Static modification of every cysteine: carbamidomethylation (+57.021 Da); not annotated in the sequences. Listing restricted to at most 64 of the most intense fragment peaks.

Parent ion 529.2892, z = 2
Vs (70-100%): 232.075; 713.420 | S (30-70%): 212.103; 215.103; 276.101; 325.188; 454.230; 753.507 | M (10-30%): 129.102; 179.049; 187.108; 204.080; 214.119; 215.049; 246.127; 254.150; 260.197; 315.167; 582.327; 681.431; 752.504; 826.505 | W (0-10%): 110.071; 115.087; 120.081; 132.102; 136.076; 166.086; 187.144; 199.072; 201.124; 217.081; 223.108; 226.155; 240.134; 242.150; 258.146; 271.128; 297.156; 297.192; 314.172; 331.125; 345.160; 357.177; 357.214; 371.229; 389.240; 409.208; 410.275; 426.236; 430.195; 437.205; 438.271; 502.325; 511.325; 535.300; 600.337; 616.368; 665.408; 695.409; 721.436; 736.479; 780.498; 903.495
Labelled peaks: b2 (232.075); y6 (713.420); PNLE internal (454.230); IPN internal (325.188); a2 (204.080); y7 (826.505); y2 (260.197); PNLEK internal (582.327); y6-H2O (695.409); y3-H2O (371.229); y4 (502.325); y5 (616.368); y3 (389.240); b3 (345.160); y6^2+ (357.214); NLE internal (357.177); y1 (132.102); IPNL internal (438.271)
Best match: ACIPNLEKL
Assignment confidence: 99%
PTMs: only the fixed ones
Monoisotopic mass: 1056.5638 Da
Precursor error: +0.1 ppm
Source protein: NADH-cytochrome b5 reductase (hpo-19, O16521)
Residues: 291-299
Protein's organism: Caenorhabditis elegans
Order taken from the database: A1-C2

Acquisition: The sample under study is from Caenorhabditis elegans. The sample: strain: syp-4::ha(ie29); gfp::cosa-1(meIs8); genotype: HA-tagged SYP-4, GFP-tagged COSA-1; material: meiotic nuclei from germline; time: young adult (48 hours after L1); medium: peptone-enriched nematode growth medium with E. coli OP50; treatment: bait: anti-HA antibody (SYP-4::HA); extract: anti-HA immunoprecipitation, in-gel digestion. Proteolysis was carried out with chymotrypsin.